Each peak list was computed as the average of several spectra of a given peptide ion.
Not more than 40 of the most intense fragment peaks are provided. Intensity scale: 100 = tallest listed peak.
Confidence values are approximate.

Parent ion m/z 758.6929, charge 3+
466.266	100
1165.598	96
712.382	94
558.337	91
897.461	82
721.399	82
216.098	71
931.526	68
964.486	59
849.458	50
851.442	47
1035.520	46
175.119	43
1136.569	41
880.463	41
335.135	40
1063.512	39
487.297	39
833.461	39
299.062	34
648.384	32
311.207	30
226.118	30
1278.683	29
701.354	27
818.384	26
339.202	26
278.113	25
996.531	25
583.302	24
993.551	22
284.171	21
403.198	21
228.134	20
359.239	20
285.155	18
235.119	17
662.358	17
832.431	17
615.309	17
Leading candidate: YNGILNQM[+15.9949]GMTADQYAQALR
Match confidence: low, 55%
Alternative assignments: YNGILNQMGM[+15.9949]TADQYAQALR (low, 40%)
Protein match: Periplasmic chaperone PpiD (ppiD, P0ADY1)
Interpreted peaks for the first candidate:
- 175.119: y1
- 278.113: b2
- 285.155: NGI internal
- 335.135: b3
- 359.239: y3
- 487.297: y4
- 558.337: y5
- 721.399: y6
- 832.431: y7-NH3
- 849.458: y7
- 964.486: y8
- 1035.520: y9
- 1136.569: y10

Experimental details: Biological source: Escherichia coli. Which fragmentation method? HCD.